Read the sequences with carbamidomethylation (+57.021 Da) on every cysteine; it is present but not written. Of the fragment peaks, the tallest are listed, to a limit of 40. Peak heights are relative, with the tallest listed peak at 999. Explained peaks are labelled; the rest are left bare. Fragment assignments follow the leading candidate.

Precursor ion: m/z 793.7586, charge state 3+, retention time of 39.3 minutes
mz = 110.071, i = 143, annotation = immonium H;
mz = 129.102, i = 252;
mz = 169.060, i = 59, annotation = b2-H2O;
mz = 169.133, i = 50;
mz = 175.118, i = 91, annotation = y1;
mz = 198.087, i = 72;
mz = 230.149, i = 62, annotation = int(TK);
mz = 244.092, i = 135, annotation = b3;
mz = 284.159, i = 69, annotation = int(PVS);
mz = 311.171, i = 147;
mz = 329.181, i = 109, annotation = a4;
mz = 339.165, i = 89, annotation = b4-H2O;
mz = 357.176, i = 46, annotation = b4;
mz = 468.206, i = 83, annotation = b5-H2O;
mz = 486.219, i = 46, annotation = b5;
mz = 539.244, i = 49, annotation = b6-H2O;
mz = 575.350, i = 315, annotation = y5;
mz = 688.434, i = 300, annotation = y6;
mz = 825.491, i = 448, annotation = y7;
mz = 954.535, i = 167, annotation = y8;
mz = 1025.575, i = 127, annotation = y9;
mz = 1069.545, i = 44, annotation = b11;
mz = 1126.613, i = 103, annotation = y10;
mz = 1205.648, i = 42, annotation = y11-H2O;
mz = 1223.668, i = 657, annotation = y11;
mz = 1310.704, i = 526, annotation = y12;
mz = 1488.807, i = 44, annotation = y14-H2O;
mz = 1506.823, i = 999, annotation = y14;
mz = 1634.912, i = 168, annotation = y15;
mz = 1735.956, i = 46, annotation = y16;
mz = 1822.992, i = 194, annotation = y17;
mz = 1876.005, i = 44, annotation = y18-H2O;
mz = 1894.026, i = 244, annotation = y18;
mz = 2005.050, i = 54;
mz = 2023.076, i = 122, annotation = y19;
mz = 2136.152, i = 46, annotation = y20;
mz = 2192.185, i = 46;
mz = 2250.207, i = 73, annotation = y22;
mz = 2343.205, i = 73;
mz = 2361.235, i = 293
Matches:
1. EGGLEASTKPVSPTAEHLSLTVR (very strong)
Modified residues: none | Mass error: +4.1 ppm | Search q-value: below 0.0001 | Species: Mus musculus | Measured neutral mass: 2378.254 Da

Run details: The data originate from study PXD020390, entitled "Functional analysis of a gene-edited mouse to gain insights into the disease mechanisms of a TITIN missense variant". Material from Mus musculus was analysed. Experimental condition: material: heart. Digest: trypsin. MS instrument: Q Exactive.